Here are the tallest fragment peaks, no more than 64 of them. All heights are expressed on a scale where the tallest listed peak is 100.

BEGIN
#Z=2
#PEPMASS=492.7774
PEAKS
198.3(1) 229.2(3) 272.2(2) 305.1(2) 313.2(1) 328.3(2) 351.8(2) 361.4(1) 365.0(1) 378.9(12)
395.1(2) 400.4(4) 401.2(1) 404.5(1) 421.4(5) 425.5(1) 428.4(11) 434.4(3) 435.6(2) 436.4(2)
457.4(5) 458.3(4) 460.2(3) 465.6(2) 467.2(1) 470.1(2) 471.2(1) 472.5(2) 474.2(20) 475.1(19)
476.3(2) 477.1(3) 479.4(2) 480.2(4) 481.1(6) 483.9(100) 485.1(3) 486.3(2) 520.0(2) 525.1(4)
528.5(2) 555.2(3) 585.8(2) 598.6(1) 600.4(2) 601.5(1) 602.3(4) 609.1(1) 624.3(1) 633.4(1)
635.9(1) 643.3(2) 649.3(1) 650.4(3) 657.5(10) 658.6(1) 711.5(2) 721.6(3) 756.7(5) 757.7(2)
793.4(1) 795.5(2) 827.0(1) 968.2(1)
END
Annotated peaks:
400.4,y3
657.5,y5
756.7,y6
378.9,y6^2
428.4,y7^2
229.2,b2
328.3,b3
457.4,b4
483.9,prec-H2O^2
658.6,y5+i
757.7,y6+i
Putative peptide: EVVEKPQR - 95%
Mods: none | Molecular formula: C42H73N13O14 | Explained intensity: 51%

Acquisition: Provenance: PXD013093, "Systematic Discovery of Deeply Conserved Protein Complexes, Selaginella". The material is from Selaginella moellendorffii. The sample: run type: fraction series; material: green tissue; extract: native protein extract, size exclusion chromatography; fraction: SEC fraction 26. The digestion used trypsin. MS/MS acquired on Orbitrap Fusion Lumos. Expect fragment mass errors of up to 0.5 m/z.